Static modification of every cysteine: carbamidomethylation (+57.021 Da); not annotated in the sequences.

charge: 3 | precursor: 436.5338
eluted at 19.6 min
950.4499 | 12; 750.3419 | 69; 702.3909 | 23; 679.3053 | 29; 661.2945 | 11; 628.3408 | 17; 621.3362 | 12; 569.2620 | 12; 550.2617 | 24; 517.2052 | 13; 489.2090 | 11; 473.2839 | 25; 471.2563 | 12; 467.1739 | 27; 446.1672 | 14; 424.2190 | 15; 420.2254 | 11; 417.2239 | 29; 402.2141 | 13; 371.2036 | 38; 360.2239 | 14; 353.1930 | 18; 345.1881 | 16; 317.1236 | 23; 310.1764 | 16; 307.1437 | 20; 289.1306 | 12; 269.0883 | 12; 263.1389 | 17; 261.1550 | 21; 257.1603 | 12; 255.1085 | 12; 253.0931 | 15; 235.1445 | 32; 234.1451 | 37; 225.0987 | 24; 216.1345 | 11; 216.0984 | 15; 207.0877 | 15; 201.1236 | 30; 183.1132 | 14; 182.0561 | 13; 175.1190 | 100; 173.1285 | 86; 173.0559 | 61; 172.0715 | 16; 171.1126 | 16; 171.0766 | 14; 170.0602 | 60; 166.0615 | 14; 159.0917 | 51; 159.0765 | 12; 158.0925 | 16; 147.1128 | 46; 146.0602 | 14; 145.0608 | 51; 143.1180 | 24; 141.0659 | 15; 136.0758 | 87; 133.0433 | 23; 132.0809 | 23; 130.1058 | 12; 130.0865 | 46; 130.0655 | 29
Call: not identified
Precursor neutral mass: 1306.580 Da

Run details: This sample is of Equus caballus origin. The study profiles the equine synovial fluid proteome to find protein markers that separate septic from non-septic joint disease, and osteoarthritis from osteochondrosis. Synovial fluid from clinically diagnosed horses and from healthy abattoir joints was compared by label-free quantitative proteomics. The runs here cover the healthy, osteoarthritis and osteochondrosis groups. Conditions of this sample: material: synovial fluid; health: osteochondrosis; extract: ProteoMiner low-abundance protein enrichment, on-bead tryptic digest. Proteins were cut into peptides with trypsin. MS/MS acquired on Q Exactive.